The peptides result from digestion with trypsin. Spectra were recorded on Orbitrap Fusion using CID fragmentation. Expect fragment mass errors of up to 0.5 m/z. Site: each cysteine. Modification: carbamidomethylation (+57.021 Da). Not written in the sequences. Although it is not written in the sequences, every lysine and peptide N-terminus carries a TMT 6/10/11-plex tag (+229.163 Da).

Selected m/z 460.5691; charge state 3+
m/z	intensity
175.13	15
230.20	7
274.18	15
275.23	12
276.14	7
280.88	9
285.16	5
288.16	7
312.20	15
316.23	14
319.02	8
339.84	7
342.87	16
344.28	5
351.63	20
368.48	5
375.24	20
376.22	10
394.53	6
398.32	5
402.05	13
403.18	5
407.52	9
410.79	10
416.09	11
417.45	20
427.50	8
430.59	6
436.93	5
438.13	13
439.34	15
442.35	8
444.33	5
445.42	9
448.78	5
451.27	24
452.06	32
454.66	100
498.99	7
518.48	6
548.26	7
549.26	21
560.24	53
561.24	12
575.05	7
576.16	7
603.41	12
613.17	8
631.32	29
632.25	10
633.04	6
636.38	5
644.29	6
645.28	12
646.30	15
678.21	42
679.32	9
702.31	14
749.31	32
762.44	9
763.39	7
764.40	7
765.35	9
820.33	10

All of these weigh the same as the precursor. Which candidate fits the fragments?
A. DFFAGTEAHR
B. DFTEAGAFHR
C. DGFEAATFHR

It is C, DGFEAATFHR. Matched b and y ions by option: 6 for A, 7 for B and 17 for C.

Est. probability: 0.99
Marked peaks:
- y1, 175.13
- y3²⁺, 230.20
- y2, 312.20
- y5²⁺, 316.23
- y6²⁺, 351.63
- b5²⁺, 375.24
- b6²⁺, 410.79
- y7²⁺, 416.09
- b7-H2O²⁺, 452.06
- parent-H2O³⁺, 454.66
- b3, 549.26
- y4, 560.24
- y4 iso1, 561.24
- b9²⁺, 603.41
- y5, 631.32
- y5 iso1, 632.25
- b4, 678.21
- b4 iso1, 679.32
- y6, 702.31
- b5, 749.31
- b6, 820.33